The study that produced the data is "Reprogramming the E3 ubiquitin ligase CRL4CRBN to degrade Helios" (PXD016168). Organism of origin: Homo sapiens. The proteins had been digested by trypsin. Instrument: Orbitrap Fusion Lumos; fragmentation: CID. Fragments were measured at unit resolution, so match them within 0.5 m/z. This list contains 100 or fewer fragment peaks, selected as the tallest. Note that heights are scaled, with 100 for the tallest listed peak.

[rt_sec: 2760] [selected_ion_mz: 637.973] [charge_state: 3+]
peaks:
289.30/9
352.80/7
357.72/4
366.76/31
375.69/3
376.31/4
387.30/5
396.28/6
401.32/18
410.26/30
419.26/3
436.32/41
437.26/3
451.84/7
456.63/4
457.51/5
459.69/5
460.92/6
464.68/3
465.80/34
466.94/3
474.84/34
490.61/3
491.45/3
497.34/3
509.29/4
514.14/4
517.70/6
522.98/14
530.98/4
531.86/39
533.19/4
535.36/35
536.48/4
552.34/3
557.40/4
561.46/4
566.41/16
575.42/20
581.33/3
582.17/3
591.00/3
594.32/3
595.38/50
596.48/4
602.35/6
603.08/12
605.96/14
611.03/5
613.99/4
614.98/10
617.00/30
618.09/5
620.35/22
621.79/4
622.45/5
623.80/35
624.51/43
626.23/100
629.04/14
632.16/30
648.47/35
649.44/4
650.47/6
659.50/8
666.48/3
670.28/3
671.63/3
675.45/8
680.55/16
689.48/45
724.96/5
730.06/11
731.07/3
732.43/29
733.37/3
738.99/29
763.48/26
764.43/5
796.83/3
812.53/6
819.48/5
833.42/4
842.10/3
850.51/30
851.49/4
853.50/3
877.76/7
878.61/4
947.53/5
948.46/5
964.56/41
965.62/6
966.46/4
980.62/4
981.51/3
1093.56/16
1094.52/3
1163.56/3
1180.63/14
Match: (+229.16)-SYDHSENSDLVFGGR
Confidence in the match: 0.99
Not ruled out: none in contention
Share of listed intensity explained: 58%
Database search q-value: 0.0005
Measured neutral mass: 1910.897 Da
Identified fragments: 289.30 [y(3)+ or a(1)+], 366.76 [b(4)++], 410.26 [b(5)++], 419.26 [y(4)-NH3+], 436.32 [y(4)+], 437.26 [y(4)+ M+1], 474.84 [b(6)++], 522.98 [b(7)-H2O++], 531.86 [b(7)++], 535.36 [y(5)+], 536.48 [y(5)+ M+1], 566.41 [b(8)-H2O++], 575.42 [b(8)++], 595.38 [b(3)+], 596.48 [b(3)+ M+1], 623.80 [b(9)-H2O++], 632.16 [prec-H2O+++], 648.47 [y(6)+], 649.44 [y(6)+ M+1], 659.50 [y(12)++], 680.55 [b(10)-H2O++], 689.48 [b(10)++], 730.06 [b(11)-H2O++], 732.43 [b(4)+], 733.37 [b(4)+ M+1], 738.99 [b(11)++], 763.48 [y(7)+], 764.43 [y(7)+ M+1], 812.53 [b(12)++], 819.48 [b(5)+], 850.51 [y(8)+], 851.49 [y(8)+ M+1], 964.56 [y(9)+], 965.62 [y(9)+ M+1], 1093.56 [y(10)+], 1094.52 [y(10)+ M+1], 1180.63 [y(11)+]